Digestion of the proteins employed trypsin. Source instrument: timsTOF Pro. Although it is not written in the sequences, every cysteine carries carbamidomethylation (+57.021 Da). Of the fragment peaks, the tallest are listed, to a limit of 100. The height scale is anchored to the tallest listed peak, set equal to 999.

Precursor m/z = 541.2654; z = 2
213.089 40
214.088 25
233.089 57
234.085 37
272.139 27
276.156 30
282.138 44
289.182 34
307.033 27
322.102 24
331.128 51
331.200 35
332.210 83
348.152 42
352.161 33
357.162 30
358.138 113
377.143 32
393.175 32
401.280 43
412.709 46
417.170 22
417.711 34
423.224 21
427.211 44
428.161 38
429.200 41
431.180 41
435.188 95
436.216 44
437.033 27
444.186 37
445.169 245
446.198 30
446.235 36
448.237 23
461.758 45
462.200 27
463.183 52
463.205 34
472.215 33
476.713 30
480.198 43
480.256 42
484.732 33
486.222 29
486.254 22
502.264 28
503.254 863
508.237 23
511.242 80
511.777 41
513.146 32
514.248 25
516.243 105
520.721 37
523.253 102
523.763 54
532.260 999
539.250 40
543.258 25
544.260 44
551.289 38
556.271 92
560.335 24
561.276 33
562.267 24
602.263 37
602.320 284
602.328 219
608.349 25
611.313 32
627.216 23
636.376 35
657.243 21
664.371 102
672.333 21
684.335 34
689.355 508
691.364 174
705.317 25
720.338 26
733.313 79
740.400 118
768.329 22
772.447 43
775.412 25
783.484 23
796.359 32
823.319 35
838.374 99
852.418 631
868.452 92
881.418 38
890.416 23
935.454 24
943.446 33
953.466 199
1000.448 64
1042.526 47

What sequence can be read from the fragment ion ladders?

Precursor (2+) at m/z 541.2654: neutral mass 1080.516 Da.

y series, read from the C-terminus, starting from water plus a proton (19.018):
y? 446.235: +427.217 = a gap of unknown composition
y? 503.254: +57.019 = G
y? 602.328: +99.074 = V
y? 689.355: +87.027 = S
y? 852.418: +163.063 = Y
y? 953.466: +101.048 = T
What remains between the final y ion and the whole peptide (MH+)? 128.06 = Q

Result: QTYSVG<427.217>, incomplete where a mass is shown.

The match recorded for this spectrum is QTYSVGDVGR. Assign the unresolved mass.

DVGR weighs 427.218, for the gap of 427.217.
Peptide mass: 1080.520 Da (calculated).

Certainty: secure, 99%
Peak labels:
ion	m/z
parent-H2O++	532.260
y5+	503.254
y8+	852.418
y7+	689.355
y6+	602.328
y9+	953.466
b7-H2O+	733.313
b4-NH3+	463.183
b2-NH3+	213.089
y4+	446.235
y8-H2O++	417.711
b3+	393.175
b4-H2O+	462.200
y9-H2O+	935.454
y7-NH3+	672.333